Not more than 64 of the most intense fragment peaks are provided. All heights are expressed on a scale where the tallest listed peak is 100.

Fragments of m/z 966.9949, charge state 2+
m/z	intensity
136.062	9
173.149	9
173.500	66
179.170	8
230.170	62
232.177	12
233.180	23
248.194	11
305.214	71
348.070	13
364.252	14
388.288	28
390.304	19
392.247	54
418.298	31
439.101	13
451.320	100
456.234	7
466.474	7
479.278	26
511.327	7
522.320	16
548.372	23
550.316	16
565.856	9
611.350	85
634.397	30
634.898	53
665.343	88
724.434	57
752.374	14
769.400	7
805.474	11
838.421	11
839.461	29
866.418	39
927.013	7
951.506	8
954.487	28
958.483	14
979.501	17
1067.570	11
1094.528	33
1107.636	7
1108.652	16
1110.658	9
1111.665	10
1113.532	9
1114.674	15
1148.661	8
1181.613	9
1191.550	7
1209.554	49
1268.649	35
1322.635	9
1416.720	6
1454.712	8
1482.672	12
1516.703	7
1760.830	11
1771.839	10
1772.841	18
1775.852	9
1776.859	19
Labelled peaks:
- 305.214: whole tag
- 364.252: a1
- 392.247: b1
- 451.320: y1
- 479.278: b2
- 522.320: a3
- 550.316: b3
- 611.350: y2
- 665.343: b4
- 724.434: y3
- 752.374: b5
- 838.421: a6
- 839.461: y4
- 866.418: b6
- 951.506: a7
- 954.487: y5
- 958.483: parent-NH3++
- 979.501: b7
- 1067.570: y6
- 1094.528: b8
- 1181.613: y7
- 1191.550: b9-H2O
- 1209.554: b9
- 1268.649: y8
- 1322.635: b10
- 1454.712: y10
- 1482.672: b11
Best match: [TMTpro]-SSADSNLDDIC[Carbamidomethyl]K[TMTpro] [high]
Modifications: a TMTpro tag on the N-terminus, carbamidomethylation on C11 and a TMTpro tag on K12 | Formula: C67[13C]14H135N17[15N]4O30S | Calculated mass: 1931.9756 Da | Error: -0.2 ppm | Share of listed intensity explained: 58% | Bonds covered: 11 of 11 | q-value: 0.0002 | Source protein: WASH complex subunit 5 (Washc5, A0A8I6AFP0) | Residues: 177-188 | Residues whose order the peaks leave open: none

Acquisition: Sample origin: Rattus norvegicus. Enzyme: trypsin. Mass spectrometer Orbitrap Fusion, fragmentation HCD.